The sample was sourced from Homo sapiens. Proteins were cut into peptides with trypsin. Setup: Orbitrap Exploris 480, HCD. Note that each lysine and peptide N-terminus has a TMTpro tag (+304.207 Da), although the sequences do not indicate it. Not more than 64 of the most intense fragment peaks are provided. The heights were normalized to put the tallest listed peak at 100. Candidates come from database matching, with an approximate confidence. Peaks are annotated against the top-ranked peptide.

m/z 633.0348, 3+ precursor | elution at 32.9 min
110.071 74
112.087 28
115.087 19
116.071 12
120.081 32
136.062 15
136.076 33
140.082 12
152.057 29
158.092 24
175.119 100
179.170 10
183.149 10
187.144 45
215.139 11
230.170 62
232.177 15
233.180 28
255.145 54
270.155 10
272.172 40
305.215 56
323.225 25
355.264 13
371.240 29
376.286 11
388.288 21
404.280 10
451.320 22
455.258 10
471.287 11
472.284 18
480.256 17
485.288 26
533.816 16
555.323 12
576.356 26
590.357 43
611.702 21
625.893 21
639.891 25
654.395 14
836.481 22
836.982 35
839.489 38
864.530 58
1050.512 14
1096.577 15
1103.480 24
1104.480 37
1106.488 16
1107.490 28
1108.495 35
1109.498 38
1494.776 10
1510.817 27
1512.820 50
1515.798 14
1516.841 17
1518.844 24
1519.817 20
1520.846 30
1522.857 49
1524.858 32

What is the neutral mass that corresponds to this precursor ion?
1896.083 Da. Working: subtract the proton mass 1.00728 from the m/z, then multiply by 3.

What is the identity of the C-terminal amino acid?
R = arginine.

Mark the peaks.
mz,ion
175.12,y1
272.17,y2
371.24,y3
472.28,y4
485.29,b3++
533.82,b4++
590.36,b5++
639.89,b6++
158.09,y1-NH3
255.15,y2-NH3
455.26,y4-NH3
555.32,y5-CH4SO
654.40,y6-CH4SO
864.53,y8-CH4SO
1096.58,y10-CH4SO
611.70,prec-CH4SO+++
112.09,immonium R-NH3
305.22,tag ion

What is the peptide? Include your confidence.
KCEPIVM[+15.9949]TVPR
How sure: very high, 99%
Other candidates: none found

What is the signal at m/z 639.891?
m/z: 639.891 | Ion: b6++ | Description: the first 6 residues (KCEPIV), charge 2+

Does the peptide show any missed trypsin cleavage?
Count: 1. Location: after K1.